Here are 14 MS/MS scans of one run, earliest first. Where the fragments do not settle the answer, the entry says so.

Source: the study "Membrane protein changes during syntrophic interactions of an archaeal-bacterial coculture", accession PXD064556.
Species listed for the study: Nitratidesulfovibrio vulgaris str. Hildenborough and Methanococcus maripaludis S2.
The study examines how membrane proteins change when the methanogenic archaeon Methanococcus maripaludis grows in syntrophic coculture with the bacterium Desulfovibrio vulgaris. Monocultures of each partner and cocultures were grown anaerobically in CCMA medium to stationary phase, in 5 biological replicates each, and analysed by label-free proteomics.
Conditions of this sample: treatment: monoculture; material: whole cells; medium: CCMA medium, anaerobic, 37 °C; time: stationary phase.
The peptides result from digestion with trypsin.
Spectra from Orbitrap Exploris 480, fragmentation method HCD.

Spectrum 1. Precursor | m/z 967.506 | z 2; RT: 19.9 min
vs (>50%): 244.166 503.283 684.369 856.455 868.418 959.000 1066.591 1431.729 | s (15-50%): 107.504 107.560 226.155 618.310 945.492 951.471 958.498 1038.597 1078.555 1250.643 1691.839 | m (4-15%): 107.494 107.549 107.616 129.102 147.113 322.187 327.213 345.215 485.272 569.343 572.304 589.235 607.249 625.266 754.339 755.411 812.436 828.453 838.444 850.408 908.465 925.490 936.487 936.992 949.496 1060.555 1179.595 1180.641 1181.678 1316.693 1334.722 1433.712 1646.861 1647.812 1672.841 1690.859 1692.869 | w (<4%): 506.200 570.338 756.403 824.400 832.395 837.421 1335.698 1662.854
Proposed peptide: IGRIEDATPIPH(+15.99)DGTTPK [0.65] / IGRIEDATPIP(+15.99)HDGTTPK [0.10] / anything else [0.25]
The peaks do not settle the modification site.
Matched peaks (best match): {"1066.591": "b10", "503.283": "y5", "244.166": "y2", "868.418": "y8", "684.369": "b6", "1431.729": "b13", "959.000": "precursor-17^2", "856.455": "b8", "958.498": "precursor-18^2", "1078.555": "y10", "1038.597": "a10", "618.310": "y6", "1250.643": "y12", "226.155": "y2-18", "1690.859": "b16", "1316.693": "b12", "345.215": "y3", "129.102": "y1-18", "569.343": "b5", "850.408": "y8-18", "936.487": "b9-17", "755.411": "b7", "1672.841": "b16-18", "838.444": "b8-18", "147.113": "y1", "485.272": "y5-18", "327.213": "b3", "1179.595": "y11", "754.339": "y7-17", "1060.555": "y10-18", "1662.854": "a16"}

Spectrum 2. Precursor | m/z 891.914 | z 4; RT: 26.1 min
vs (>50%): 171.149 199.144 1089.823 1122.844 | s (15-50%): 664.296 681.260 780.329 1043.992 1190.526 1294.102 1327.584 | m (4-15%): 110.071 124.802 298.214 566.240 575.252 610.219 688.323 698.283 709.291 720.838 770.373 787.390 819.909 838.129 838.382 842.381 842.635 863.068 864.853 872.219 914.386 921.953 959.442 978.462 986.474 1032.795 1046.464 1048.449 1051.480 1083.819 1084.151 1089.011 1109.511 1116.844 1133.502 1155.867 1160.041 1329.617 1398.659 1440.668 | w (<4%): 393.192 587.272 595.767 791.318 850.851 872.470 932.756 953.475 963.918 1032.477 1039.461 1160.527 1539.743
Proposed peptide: VVVN(+0.98)GNADHAPGNTMDEGFVVIHGSSGDVTGHSMR [0.70] / VVVNGN(+0.98)ADHAPGNTMDEGFVVIHGSSGDVTGHSMR [0.15] / anything else [0.15]
The peaks do not settle the modification site.
Matched peaks (best match): {"171.149": "a2", "199.144": "b2", "1122.844": "y33^3", "1089.823": "y32^3", "1294.102": "y25^2", "1190.526": "y12", "664.296": "y13^2", "1043.992": "y20^2", "1327.584": "y13", "921.953": "y18^2", "1051.480": "y31^3", "842.635": "y33^4 13C", "986.474": "y19^2", "770.373": "b8", "1329.617": "y26^2", "720.838": "y14^2", "1109.511": "y21^2", "863.068": "y25^3", "842.381": "y33^4", "819.909": "y16^2", "787.390": "y7", "1440.668": "y14", "110.071": "imm H", "1133.502": "y11", "298.214": "b3", "688.323": "y6", "1155.867": "y34^3", "1046.464": "y10", "1160.041": "y22^2", "959.442": "y9", "978.462": "b10", "587.272": "y5", "393.192": "y3", "595.767": "y12^2", "963.918": "b19^2", "1032.477": "y30^3", "1539.743": "y15"}

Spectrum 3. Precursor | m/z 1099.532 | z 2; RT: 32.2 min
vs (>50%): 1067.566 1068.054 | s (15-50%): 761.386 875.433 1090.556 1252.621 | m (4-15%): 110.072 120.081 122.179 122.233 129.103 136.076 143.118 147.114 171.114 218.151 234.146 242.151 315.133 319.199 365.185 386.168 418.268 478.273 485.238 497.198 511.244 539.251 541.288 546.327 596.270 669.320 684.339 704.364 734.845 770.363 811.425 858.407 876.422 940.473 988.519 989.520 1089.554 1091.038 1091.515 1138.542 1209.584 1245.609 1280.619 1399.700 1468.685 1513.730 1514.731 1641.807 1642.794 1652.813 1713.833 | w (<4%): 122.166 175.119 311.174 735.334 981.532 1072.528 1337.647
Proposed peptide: AVANEAGAN(+0.98)FYTINGPEIMSK [0.50] / AVANEAGAN(+0.98)FYTINGPELMSK [0.50]
These differ only by I and L, which have the same mass.
Matched peaks (best match): {"761.386": "y7", "875.433": "y8", "1252.621": "y11", "1089.554": "y10", "1514.731": "y13", "129.103": "y1-18", "365.185": "y3", "1642.794": "y15", "1399.700": "y12", "147.114": "y1", "485.238": "b5", "120.081": "imm F", "704.364": "y6", "171.114": "b2", "315.133": "internal-ANE", "143.118": "a2", "242.151": "b3", "1713.833": "y16", "989.520": "y9 13C", "988.519": "y9", "136.076": "imm Y", "386.168": "internal-ANEA", "858.407": "y8-17", "596.270": "b7-17", "478.273": "y4", "684.339": "b8", "234.146": "y2", "539.251": "b6-17", "1072.528": "y10-17"}

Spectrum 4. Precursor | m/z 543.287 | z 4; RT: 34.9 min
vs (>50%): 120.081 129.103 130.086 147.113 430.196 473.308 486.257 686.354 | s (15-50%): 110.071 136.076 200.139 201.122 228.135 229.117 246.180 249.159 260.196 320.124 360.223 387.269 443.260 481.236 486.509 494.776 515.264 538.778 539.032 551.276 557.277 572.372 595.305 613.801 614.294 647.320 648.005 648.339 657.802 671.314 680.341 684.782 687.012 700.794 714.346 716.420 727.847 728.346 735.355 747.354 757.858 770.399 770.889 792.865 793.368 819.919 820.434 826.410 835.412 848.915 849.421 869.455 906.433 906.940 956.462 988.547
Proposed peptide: IDGFVVFVPNAEKGSVINVK with a calcium ion in place of two protons (+37.947 Da) (unlocalised) [0.90]
Protein's organism: Methanococcus maripaludis
Matched peaks: {"686.354": "y19^3", "129.103": "y1-18", "120.081": "imm F", "147.113": "y1", "473.308": "y4", "130.086": "y1-17", "486.257": "y18^4", "486.509": "y18^4 13C", "648.339": "y18^3 13C", "770.399": "y14^2", "539.032": "precursor-17^4", "819.919": "y15^2", "849.421": "b16^2", "360.223": "y3", "538.778": "precursor-18^4", "647.320": "y12^2", "201.122": "a2", "648.005": "y18^3", "443.260": "internal-VFVP", "728.346": "b13^2 13C", "229.117": "b2", "869.455": "y16^2", "727.847": "b13^2", "572.372": "y5", "320.124": "internal-DGF", "747.354": "b14-18^2", "246.180": "y2", "716.420": "y7"}

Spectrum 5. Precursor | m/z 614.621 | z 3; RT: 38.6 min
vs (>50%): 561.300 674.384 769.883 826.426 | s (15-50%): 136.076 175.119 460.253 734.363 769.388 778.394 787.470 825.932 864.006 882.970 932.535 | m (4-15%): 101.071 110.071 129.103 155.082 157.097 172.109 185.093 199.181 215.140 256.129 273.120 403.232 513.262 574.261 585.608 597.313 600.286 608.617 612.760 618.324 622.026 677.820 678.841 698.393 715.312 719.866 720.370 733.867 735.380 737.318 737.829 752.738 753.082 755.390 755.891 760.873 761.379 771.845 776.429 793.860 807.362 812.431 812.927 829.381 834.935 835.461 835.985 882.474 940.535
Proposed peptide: none found

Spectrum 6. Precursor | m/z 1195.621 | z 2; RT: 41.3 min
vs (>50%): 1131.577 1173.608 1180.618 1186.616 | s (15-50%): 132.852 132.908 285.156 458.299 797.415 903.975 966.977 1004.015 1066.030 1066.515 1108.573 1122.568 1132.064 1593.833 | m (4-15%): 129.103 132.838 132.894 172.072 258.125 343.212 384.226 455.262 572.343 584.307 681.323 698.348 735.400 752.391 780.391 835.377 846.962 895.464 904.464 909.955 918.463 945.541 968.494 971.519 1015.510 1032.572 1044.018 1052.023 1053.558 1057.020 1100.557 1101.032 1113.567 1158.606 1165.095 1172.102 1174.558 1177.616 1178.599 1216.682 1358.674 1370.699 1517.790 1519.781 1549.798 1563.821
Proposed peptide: GNLVAENVPLEAISPLYNPTIK + a calcium ion in place of two protons (+37.947 Da) (site open) [0.90]
Protein's organism: Methanococcus maripaludis
Matched peaks: {"1186.616": "precursor-18^2", "797.415": "b8", "1593.833": "y14", "458.299": "y4", "285.156": "b3", "903.975": "y16^2", "1004.015": "y18^2", "945.541": "y8", "780.391": "b8-17", "572.343": "y5", "384.226": "b4", "172.072": "b2", "1053.558": "y19^2", "1216.682": "y11", "1032.572": "y9", "698.348": "b7", "681.323": "b7-17", "1158.606": "y21-17^2", "846.962": "y15^2", "895.464": "y16-17^2", "735.400": "y6", "1358.674": "b13", "1174.558": "b11", "968.494": "y17^2", "129.103": "y1-18", "584.307": "b6", "455.262": "b5"}

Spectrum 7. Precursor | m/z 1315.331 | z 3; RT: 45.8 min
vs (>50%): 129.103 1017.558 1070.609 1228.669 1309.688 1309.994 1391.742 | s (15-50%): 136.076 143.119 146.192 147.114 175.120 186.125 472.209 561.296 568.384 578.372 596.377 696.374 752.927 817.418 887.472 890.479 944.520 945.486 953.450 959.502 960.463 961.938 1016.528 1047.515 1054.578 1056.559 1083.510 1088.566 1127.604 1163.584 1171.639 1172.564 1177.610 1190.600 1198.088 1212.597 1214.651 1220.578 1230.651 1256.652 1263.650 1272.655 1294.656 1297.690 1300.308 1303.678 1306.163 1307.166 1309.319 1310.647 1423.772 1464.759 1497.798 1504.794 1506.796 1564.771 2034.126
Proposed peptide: AGLKEGNFGAAFGNVDENMLEGFALYGTPEEVVEK(+14.02)VK [0.15] / AGLKEGNFGAAFGNVDENMLEGFALYGTPE(+14.02)EVVEKVK [0.05] / AGLKEGNFGAAFGNVDENMLEGFALYGTPEE(+14.02)VVEKVK [0.05] / AGLKEGNFGAAFGNVDENMLEGFALYGTPEEVVE(+14.02)KVK [0.05] / anything else [0.70]
The peaks do not settle the modification site.
Matched peaks (best match): {"129.103": "y1-18", "1228.669": "y11", "1391.742": "y12", "1070.609": "y9", "945.486": "b10", "1309.319": "precursor-18^3", "1016.528": "b11", "1163.584": "b12", "961.938": "b19^2", "136.076": "imm Y", "1220.578": "b24^2", "817.418": "b8", "1171.639": "y10", "890.479": "y16^2", "752.927": "y13^2", "147.114": "y1", "696.374": "y12^2"}

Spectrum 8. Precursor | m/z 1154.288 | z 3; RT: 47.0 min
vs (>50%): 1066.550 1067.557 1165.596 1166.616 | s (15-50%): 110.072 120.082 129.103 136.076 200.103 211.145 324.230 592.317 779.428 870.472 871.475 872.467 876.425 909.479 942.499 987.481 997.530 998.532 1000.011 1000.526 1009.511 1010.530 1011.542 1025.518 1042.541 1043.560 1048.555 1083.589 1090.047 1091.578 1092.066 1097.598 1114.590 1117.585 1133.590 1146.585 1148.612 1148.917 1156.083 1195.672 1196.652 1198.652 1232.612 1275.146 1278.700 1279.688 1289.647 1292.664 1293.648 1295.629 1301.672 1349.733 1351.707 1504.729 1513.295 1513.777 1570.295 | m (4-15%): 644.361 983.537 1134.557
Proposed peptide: IPLLGQ(+0.98)EM(+15.99)VVVKLDTDDDLAIVGTEAYEGVIK [0.70] / IPLLGQEM(+15.99)VVVKLDTDDDLAIVGTEAYEGVIK at M+1 [0.10] / anything else [0.20]
Deamidation and a 13C precursor both add about 1 Da.
Protein's organism: Methanococcus maripaludis
Matched peaks (best match): {"1066.550": "y10", "1165.596": "y11", "129.103": "y1-18", "324.230": "b3", "211.145": "b2", "1278.700": "y12", "998.532": "b9", "1097.598": "b10", "1196.652": "b11", "1092.066": "b20^2", "1349.733": "y13", "1009.511": "y9", "1000.011": "b18^2", "942.499": "b17^2", "1148.612": "b21^2", "779.428": "y7", "136.076": "imm Y"}

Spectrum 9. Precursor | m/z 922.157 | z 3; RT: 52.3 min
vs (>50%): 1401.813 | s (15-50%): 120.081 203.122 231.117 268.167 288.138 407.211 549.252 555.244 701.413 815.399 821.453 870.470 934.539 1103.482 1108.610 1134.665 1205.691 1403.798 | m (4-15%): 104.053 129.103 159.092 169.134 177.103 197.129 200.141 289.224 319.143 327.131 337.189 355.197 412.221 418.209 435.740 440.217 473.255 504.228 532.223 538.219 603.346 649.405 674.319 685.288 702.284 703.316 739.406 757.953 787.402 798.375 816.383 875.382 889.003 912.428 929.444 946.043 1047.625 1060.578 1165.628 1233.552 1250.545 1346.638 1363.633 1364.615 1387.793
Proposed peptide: MVGFNPDNIDFIPVASLLGDNVFK(+14.02)K [0.90]
Molecular formula: C128H198N30O36S
Intensity explained: 71%
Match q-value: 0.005
Protein's organism: Methanococcus maripaludis
Matched peaks: {"1401.813": "y13", "701.413": "y13^2", "1108.610": "y20^2", "120.081": "imm F", "203.122": "a2", "821.453": "y7", "934.539": "y8", "288.138": "b3", "1205.691": "y11", "555.244": "internal-PDNID", "1103.482": "b10", "231.117": "b2", "1134.665": "y10", "268.167": "internal-PVA", "549.252": "b5", "327.131": "internal-NPD", "1363.633": "b12", "649.405": "y5", "1250.545": "b11", "1165.628": "y21^2", "129.103": "y1-18", "197.129": "internal-PV", "169.134": "internal-PV-28", "889.003": "y16^2", "440.217": "internal-PDNI", "319.143": "internal-GFN", "1047.625": "y9", "355.197": "internal-PVAS", "532.223": "b5-17", "104.053": "imm M", "875.382": "b8", "757.953": "y14^2", "289.224": "y2", "418.209": "internal-VGFN", "603.346": "y11^2"}

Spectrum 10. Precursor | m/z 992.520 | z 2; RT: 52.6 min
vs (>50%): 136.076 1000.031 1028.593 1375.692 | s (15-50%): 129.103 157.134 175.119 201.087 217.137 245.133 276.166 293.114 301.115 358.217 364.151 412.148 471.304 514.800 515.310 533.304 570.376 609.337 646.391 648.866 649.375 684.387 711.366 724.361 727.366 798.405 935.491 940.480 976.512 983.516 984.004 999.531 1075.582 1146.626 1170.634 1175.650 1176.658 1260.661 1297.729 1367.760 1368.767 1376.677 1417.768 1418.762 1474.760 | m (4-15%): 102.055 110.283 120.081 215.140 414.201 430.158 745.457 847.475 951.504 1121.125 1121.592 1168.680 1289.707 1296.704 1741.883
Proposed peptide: NKN(-17.03)GLVDNAVEELMSVLR [0.70] / anything else [0.30]
Matched peaks: {"1375.692": "y12", "984.004": "precursor-17^2", "1260.661": "y11", "1075.582": "y9", "976.512": "y8", "935.491": "y17^2", "724.361": "b7", "1146.626": "y10", "983.516": "precursor-18^2", "1474.760": "y13", "609.337": "b6", "301.115": "internal-DNA", "175.119": "y1", "847.475": "y7", "102.055": "imm E", "414.201": "internal-NAVE", "1741.883": "y16"}

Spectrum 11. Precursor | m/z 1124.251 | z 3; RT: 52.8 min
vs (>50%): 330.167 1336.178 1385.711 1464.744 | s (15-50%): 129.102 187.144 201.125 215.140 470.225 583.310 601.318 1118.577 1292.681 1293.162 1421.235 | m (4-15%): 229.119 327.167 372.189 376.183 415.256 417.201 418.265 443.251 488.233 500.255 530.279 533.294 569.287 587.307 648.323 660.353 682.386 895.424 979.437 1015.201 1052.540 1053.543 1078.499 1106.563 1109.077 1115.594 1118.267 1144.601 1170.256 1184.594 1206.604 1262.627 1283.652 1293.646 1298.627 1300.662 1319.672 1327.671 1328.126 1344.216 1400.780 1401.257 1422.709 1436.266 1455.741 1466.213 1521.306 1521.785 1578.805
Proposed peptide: TLDISAVSN(-17.03)AQAIADEVEKILKVSEDDDTAVK [0.50] / TLDISAVSNAQ(-17.03)AIADEVEKILKVSEDDDTAVK [0.20] / anything else [0.30]
The peaks do not settle the modification site.
Matched peaks (best match): {"1336.178": "y25^2", "330.167": "b3", "1464.744": "y28^2", "1385.711": "y26^2", "1421.235": "y27^2", "187.144": "a2", "215.140": "b2", "129.102": "y1-18", "583.310": "b6-18", "1118.577": "precursor-17^3", "201.125": "y4-17^2", "601.318": "b6", "1078.499": "y10", "415.256": "a4", "979.437": "y9", "443.251": "b4", "530.279": "b5", "1052.540": "y19^2", "1327.671": "y25-17^2", "1319.672": "y12", "1455.741": "y28-18^2", "1578.805": "y30^2", "1109.077": "y20^2", "1206.604": "y11", "648.323": "y6", "418.265": "y4", "229.119": "internal-LD", "682.386": "b7-18", "533.294": "y5", "1144.601": "y21^2", "1283.652": "y24-18^2", "1521.306": "y29^2"}

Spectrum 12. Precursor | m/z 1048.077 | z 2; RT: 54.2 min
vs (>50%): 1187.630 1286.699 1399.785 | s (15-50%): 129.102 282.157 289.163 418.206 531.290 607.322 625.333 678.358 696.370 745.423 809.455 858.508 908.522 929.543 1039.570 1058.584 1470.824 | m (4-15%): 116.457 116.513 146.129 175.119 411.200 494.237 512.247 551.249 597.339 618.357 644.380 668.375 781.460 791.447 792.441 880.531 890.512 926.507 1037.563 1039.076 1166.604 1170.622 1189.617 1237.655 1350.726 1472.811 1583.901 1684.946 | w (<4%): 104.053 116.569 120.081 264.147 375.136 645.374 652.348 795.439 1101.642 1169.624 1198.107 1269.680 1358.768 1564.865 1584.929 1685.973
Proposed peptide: KH(+15.99)ETLAIVEEALTIIENR [0.75] / anything else [0.25]
Matched peaks: {"1286.699": "y11", "1187.630": "y10", "1399.785": "y12", "809.455": "b7", "696.370": "b6", "1470.824": "y13", "531.290": "y4", "1058.584": "y9", "745.423": "y6", "625.333": "b5", "929.543": "y8", "1039.570": "precursor-17^2", "908.522": "b8", "282.157": "b2", "678.358": "b6-18", "858.508": "y7", "289.163": "y2", "418.206": "y3", "607.322": "b5-18", "597.339": "a5", "644.380": "y5", "781.460": "a7", "1039.076": "precursor-18^2", "791.447": "b7-18", "668.375": "a6", "411.200": "b3", "1037.563": "b9", "494.237": "b4-18", "512.247": "b4", "1166.604": "b10", "1350.726": "b12", "1237.655": "b11", "1583.901": "y14", "175.119": "y1", "890.512": "b8-18", "1684.946": "y15", "880.531": "a8", "1170.622": "y10-18 13C", "264.147": "b2-18", "1564.865": "b14", "1169.624": "y10-18", "1269.680": "y11-17"}

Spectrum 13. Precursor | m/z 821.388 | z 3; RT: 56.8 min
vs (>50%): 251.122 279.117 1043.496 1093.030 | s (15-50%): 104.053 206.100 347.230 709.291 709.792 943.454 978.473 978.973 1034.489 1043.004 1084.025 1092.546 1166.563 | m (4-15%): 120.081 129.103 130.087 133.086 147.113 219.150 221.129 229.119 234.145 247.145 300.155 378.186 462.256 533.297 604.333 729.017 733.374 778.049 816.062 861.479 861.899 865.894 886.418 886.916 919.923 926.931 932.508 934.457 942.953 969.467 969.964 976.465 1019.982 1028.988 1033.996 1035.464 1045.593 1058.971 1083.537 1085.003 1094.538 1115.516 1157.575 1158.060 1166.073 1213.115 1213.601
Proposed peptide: MFVEALEEIAMDIAKEAADLSK, carrying a calcium ion in place of two protons (+37.947 Da) at an undetermined site [0.90]
Protein's organism: Methanococcus maripaludis
Matched peaks: {"251.122": "a2", "279.117": "b2", "1043.004": "y19^2", "1034.489": "y19-17^2", "104.053": "imm M", "943.454": "y17^2 13C", "978.473": "y18^2", "1084.025": "y20-17^2", "347.230": "y3", "886.916": "y16^2 13C", "120.081": "imm F", "234.145": "y2", "942.953": "y17^2", "378.186": "b3", "1033.996": "y19-18^2", "129.103": "y1-18", "969.964": "y18-17^2", "932.508": "y9", "147.113": "y1", "219.150": "internal-FV-28", "229.119": "internal-VE", "733.374": "y7", "886.418": "y16^2", "604.333": "y6", "1045.593": "y10", "1166.073": "y21^2", "1083.537": "y20-18^2", "462.256": "y4", "300.155": "internal-VEA", "861.479": "y8", "969.467": "y18-18^2", "533.297": "y5", "247.145": "internal-FV", "130.087": "y1-17"}

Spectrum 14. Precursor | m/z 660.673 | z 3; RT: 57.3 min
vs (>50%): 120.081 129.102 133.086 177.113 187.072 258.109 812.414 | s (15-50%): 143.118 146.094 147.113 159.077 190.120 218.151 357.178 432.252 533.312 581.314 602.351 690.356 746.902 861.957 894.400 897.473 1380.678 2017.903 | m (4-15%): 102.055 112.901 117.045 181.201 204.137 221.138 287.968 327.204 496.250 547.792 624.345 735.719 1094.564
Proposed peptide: DAAVMLAEALEEIAVDVAK plus a sodium ion in place of a proton (+21.982 Da), site not determined [0.90]
Protein's organism: Methanococcus maripaludis
Matched peaks: {"129.102": "y1-18", "258.109": "b3", "812.414": "y15^2", "187.072": "b2", "159.077": "a2", "861.957": "y16^2", "897.473": "y17^2", "746.902": "y14^2", "357.178": "b4", "147.113": "y1", "218.151": "y2", "690.356": "y13^2", "602.351": "y6", "894.400": "b9", "432.252": "y4", "102.055": "imm E"}